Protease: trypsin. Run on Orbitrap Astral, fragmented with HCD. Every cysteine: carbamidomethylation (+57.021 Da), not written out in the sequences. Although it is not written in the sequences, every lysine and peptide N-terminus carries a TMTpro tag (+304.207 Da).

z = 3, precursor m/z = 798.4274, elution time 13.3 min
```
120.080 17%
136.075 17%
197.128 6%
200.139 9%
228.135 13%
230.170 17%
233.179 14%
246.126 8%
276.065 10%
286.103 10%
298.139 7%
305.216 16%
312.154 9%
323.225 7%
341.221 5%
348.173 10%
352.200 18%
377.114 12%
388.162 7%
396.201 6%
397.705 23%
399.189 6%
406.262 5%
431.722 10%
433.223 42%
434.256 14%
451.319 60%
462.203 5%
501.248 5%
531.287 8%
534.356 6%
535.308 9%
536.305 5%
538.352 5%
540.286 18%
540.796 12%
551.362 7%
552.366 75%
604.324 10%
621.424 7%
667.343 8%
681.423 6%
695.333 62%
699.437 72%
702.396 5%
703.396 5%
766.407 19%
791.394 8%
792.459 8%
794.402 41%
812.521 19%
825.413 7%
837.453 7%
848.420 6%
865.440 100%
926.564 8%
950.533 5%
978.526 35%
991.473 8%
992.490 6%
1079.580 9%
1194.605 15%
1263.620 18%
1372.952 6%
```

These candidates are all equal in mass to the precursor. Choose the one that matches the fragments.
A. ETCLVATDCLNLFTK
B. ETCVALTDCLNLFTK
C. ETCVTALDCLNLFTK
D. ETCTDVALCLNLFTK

The answer is ETCVALTDCLNLFTK, option B. A count of matched b and y ions gives 11 for A, 13 for B, 11 for C and 9 for D.

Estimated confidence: high
Fragment ions: imm. F at 120.080, internal LN-CO at 200.139, internal LN at 228.135, internal DC at 276.065, whole tag at 305.216, y(3)-H2O 2+ at 341.221, internal TDC at 377.114, internal CLN at 388.162, a(1) at 406.262, b(1) at 434.256, y(1) at 451.319, internal CLNL at 501.248, y(2)-H2O at 534.356, b(2) at 535.308, y(2) at 552.366, a(3) at 667.343, y(3)-H2O at 681.423, b(3) at 695.333, y(3) at 699.437, a(4) at 766.407, b(4) at 794.402, y(4) at 812.521, b(5) at 865.440, y(5) at 926.564, a(6) at 950.533, b(6) at 978.526, b(7) at 1079.580, b(8) at 1194.605